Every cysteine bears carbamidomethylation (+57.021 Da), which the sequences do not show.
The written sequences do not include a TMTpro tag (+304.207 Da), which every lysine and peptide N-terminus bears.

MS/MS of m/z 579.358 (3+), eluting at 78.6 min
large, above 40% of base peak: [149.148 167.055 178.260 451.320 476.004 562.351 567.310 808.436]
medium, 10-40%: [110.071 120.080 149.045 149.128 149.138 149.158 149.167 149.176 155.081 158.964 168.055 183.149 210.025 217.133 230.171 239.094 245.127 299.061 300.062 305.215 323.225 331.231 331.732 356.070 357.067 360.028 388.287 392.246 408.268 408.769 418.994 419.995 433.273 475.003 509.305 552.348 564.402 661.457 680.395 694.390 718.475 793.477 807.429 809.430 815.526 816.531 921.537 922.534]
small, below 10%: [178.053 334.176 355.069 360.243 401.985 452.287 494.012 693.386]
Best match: FN[Deamidated]IIQPGPIK, 99%
PTMs: deamidation on N2; Elemental formula: C70[13C]14H136N14[15N]4O20; Intensity explained: 25%; Backbone bonds with an ion: 9 of 9; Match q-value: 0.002; Organism: Mus musculus
What each peak is: 120.080 -> immonium F; 305.215 -> intact tag; 331.231 -> y3(2+); 408.268 -> y5(2+); 451.320 -> y1; 452.287 -> b1; 564.402 -> y2; 567.310 -> b2; 661.457 -> y3; 680.395 -> b3; 718.475 -> y4; 793.477 -> b4; 815.526 -> y5; 921.537 -> b5

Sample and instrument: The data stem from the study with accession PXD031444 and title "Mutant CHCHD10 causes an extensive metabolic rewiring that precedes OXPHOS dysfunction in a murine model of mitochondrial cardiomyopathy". The sample was prepared from Mus musculus. Peptides were produced with trypsin as the protease. Peptides were fragmented with HCD and the spectra were recorded on Orbitrap Fusion Lumos.